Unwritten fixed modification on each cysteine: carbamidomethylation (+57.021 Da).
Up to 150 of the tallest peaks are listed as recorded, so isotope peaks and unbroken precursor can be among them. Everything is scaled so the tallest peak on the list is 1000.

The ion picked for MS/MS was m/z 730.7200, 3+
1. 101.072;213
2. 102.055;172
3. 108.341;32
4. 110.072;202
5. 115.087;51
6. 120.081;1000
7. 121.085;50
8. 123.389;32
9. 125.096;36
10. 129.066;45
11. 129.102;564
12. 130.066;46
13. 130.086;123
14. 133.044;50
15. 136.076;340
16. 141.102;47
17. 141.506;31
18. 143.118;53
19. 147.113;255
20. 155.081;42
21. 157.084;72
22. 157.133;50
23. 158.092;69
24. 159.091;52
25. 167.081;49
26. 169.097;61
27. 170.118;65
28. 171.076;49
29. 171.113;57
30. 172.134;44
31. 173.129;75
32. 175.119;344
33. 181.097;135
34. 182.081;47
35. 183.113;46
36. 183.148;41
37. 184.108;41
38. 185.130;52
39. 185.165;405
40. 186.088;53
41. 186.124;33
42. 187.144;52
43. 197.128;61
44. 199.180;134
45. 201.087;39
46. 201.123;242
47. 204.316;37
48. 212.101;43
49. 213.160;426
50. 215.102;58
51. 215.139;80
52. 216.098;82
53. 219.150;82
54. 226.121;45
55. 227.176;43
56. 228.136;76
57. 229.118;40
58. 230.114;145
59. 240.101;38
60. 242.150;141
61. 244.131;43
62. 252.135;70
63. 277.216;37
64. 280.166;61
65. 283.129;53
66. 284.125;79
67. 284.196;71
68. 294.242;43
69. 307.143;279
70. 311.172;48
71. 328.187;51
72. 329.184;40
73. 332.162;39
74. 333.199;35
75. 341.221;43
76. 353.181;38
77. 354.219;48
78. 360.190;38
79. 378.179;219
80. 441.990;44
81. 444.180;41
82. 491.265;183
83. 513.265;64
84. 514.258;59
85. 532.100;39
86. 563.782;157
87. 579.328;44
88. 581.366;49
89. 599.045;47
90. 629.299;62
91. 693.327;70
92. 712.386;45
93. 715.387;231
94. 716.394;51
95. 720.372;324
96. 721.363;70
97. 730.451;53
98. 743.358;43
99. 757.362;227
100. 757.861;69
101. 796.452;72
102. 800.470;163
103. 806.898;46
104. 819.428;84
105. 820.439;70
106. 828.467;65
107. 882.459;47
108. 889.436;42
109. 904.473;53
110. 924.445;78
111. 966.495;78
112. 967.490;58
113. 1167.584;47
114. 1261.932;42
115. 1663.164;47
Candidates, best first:
1. IVAPTVSQIN[Deamidated]AEFVTQLACK, probability 95%
PTMs: deamidation on N10
Molecular formula: C97H160N24O31S
Calculated mass: 2189.1402 Da
Error: -0.9 ppm
Intensity explained: 42%
Matched peaks:
120.081  F immonium
129.102  y1-H2O+
213.160  b2+
185.165  a2+
720.372  y6+
307.143  y2+
147.113  y1+
378.179  y3+
101.072  Q immonium
491.265  y4+
102.055  E immonium
130.086  y1-NH3+
819.428  y7+
966.495  y8+
796.452  b8+
284.196  b3+
513.265  internal-PTVSQ
967.490  y8+ isotope
121.085  F immonium isotope
133.044  C(cam) immonium
581.366  b6+
311.172  internal-SQI-H2O
329.184  internal-SQI

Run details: The sample was taken from Homo sapiens. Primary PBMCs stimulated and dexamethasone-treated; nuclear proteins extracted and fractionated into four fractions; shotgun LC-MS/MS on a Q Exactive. Recorded for this sample: material: peripheral blood mononuclear cells; treatment: inflammatory stimulation plus dexamethasone; extract: nuclear proteins; method: Q Exactive LC-MS/MS. Digestion of the proteins employed trypsin. The data were collected using HCD fragmentation.